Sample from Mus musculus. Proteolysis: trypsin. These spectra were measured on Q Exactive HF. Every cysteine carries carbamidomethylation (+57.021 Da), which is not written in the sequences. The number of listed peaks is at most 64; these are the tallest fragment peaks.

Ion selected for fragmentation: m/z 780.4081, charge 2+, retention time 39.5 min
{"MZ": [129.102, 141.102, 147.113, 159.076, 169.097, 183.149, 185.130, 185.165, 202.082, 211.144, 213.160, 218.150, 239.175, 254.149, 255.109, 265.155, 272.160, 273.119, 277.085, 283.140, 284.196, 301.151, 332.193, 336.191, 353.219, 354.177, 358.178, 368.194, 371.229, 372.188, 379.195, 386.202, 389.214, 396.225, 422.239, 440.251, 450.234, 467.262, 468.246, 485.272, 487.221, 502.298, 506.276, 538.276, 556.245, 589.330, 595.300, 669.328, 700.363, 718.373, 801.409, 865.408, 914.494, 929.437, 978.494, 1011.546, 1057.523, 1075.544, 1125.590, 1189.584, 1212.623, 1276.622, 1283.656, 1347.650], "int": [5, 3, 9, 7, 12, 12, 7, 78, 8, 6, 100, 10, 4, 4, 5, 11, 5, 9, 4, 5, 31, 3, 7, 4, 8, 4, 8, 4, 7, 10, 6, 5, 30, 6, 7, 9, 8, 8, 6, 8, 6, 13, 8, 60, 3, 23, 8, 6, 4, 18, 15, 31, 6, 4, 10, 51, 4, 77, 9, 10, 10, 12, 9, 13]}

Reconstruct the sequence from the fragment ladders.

Neutral precursor mass: 1558.802 Da, from m/z 780.4081 at charge 2+.

The y ions, taken from the C-terminus, build up from water plus a proton (19.018):
y1 147.113: +128.095 = K
y2 218.150: +71.037 = A
y3 332.193: +114.043 = N
y4 389.214: +57.021 = G
y5 502.298: +113.084 = L/I
y6 589.330: +87.032 = S
y7 718.373: +129.043 = E
y8 865.408: +147.035 = M(+15.99)
y9 978.494: +113.086 = L/I
y10 1075.544: +97.050 = P
y11 1189.584: +114.040 = N
y12 1276.622: +87.038 = S
y13 1347.650: +71.028 = A
Gap between the last y ion and the whole peptide (MH+): 212.16 = a gap that could be L/I + V

With a proton (1.007) as the starting point, the b ladder from the N-terminus reads:
b2 213.160: +212.153 = a gap that could be L/I + V
b3 284.196: +71.036 = A
b4 371.229: +87.033 = S
b5 485.272: +114.043 = N

Result: [212.153 Da]ASNPLM(ox)ESLGNAK, incomplete where a mass is shown. L = Leu or Ile.

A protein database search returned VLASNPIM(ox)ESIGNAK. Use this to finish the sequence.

212.153 Da is VL, whose residues add up to 212.152.
The whole peptide comes to 1558.802 Da, against 1558.802 measured.

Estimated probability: 99%
Peaks accounted for: [(129.10, "y1-H2O"), (147.11, "y1"), (159.08, "internal-AS"), (183.15, "internal-PI-CO"), (185.13, "internal-LA"), (185.17, "a2"), (202.08, "internal-SN"), (211.14, "internal-PI"), (213.16, "b2"), (218.15, "y2"), (254.15, "internal-LAS-H2O"), (255.11, "internal-ASN-H2O"), (272.16, "internal-LAS"), (273.12, "internal-ASN"), (277.09, "internal-M(ox)E"), (284.20, "b3"), (332.19, "y3"), (353.22, "b4-H2O"), (358.18, "internal-PIM(ox)"), (371.23, "b4"), (372.19, "y4-NH3"), (386.20, "internal-LASN"), (389.21, "y4"), (467.26, "b5-H2O"), (468.25, "b5-NH3"), (485.27, "b5"), (487.22, "internal-PIM(ox)E"), (502.30, "y5"), (506.28, "y10-CH4SO(2+)"), (538.28, "y10(2+)"), (589.33, "y6"), (595.30, "y11(2+)"), (700.36, "y7-H2O"), (718.37, "y7"), (801.41, "y8-CH4SO"), (865.41, "y8"), (914.49, "y9-CH4SO"), (978.49, "y9"), (1011.55, "y10-CH4SO"), (1075.54, "y10"), (1125.59, "y11-CH4SO"), (1189.58, "y11"), (1212.62, "y12-CH4SO"), (1276.62, "y12"), (1283.66, "y13-CH4SO"), (1347.65, "y13")]